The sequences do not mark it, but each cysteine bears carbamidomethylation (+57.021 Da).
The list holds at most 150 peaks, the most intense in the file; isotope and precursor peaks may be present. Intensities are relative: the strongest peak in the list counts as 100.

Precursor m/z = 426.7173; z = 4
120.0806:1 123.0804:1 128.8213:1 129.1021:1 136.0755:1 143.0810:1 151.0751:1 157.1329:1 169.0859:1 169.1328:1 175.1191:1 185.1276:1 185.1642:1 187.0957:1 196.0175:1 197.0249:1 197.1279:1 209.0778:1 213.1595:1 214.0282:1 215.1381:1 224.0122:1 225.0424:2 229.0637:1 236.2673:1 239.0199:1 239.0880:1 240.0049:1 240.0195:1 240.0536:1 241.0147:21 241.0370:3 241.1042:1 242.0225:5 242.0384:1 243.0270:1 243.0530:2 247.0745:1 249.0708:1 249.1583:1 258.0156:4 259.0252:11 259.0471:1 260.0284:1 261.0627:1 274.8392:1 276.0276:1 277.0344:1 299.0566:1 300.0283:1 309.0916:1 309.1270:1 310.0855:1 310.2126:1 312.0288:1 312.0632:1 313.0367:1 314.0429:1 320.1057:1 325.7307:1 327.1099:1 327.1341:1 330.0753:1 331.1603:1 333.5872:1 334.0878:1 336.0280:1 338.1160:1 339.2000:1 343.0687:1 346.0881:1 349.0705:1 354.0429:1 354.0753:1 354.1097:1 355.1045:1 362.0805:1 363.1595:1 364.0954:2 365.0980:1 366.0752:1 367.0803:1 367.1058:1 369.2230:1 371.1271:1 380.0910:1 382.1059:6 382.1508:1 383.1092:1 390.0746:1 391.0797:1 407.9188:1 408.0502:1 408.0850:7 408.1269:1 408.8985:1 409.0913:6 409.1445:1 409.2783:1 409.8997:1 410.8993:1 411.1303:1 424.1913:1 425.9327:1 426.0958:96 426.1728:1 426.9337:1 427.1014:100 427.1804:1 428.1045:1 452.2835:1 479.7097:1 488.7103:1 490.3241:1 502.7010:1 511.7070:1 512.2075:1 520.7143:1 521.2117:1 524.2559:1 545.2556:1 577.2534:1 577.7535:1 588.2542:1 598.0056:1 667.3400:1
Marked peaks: 175.1191 is y(1) +R, 588.2542 is y(4) +HM[Oxidation]E, 363.1595 is y(5)²⁺ +H, 520.7143 is y(8)²⁺ +EAD, 577.2534 is y(9)²⁺ +I, 143.0810 is b(2) +AA, 339.2000 is b(4) +PV, 452.2835 is b(5) +L, 524.2559 is y(4)-CH4SO, 331.1603 is y(5)-CH4SO²⁺, 488.7103 is y(8)-CH4SO²⁺, 511.7070 is y(8)-H2O²⁺, 545.2556 is y(9)-CH4SO²⁺, 512.2075 is y(8)-H2O²⁺ isotope, 521.2117 is y(8)²⁺ isotope, 577.7535 is y(9)²⁺ isotope
Candidates, best first:
1. AAPVLVIEADHHM[Oxidation]ER	possible
Precursor neutral mass: 1702.840 Da

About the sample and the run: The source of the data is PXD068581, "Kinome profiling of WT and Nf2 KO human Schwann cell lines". Source species: Homo sapiens. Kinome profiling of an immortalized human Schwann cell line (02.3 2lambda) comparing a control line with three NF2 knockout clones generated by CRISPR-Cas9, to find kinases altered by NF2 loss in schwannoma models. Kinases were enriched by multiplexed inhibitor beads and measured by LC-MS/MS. Recorded for this sample: strain: hTERT ipn02.3 2lambda Schwann cell line; material: cultured Schwann cells; genotype: NF2 knockout; clone: NF2 knockout clone 3; medium: DMEM with 10% fetal bovine serum; extract: multiplexed kinase inhibitor bead (MIB) enrichment. The peptides result from digestion with trypsin. Fragmentation was carried out by HCD, with Q Exactive HF as the instrument.